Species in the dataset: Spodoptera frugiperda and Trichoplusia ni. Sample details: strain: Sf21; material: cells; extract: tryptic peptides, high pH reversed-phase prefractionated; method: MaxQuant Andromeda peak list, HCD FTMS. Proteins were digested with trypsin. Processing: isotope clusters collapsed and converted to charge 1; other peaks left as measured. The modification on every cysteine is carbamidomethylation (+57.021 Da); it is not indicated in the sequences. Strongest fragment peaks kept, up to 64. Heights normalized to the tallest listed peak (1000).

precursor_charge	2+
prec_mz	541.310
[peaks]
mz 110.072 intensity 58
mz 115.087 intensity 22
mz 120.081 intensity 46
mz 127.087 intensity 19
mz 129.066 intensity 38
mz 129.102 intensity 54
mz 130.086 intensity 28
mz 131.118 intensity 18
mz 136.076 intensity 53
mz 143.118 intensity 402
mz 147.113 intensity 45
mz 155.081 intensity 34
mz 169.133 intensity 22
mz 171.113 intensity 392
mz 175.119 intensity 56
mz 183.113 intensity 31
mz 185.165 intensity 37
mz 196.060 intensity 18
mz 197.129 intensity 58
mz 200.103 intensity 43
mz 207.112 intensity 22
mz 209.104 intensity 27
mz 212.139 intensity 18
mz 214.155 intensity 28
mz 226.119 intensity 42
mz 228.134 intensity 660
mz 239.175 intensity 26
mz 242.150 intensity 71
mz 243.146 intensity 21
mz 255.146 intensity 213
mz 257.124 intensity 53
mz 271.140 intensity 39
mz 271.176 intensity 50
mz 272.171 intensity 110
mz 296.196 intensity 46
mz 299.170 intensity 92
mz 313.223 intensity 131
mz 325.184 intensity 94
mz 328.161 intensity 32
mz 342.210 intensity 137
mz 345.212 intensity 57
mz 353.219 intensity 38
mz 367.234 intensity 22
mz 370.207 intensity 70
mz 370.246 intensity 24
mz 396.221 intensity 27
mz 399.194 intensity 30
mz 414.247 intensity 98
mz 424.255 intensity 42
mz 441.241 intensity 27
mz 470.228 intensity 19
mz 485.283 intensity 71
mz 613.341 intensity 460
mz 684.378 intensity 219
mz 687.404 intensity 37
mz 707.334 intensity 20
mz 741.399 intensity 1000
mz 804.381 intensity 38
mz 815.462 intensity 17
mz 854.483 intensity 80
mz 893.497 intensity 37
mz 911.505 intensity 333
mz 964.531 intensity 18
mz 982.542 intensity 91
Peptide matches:
* VAGLGAAGAAAPR, very high, 99%
Calculated monoisotopic mass: 1080.6040 Da | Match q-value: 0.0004 | Observed mass: 1080.605 Da | Stretches of unproven order: A7-G8
Labelled peaks: 129.066 (internal AG) | 143.118 (a2) | 171.113 (b2) | 175.119 (y1) | 200.103 (internal GAA) | 228.134 (b3) | 242.150 (internal AGL) | 255.146 (y2-NH3) | 257.124 (internal GAAG) | 271.140 (internal AAGA) | 272.171 (y2) | 299.170 (internal AGLG) | 414.247 (y4) | 485.283 (y5) | 613.341 (y7) | 684.378 (y8) | 741.399 (y9) | 854.483 (y10) | 911.505 (y11) | 982.542 (y12)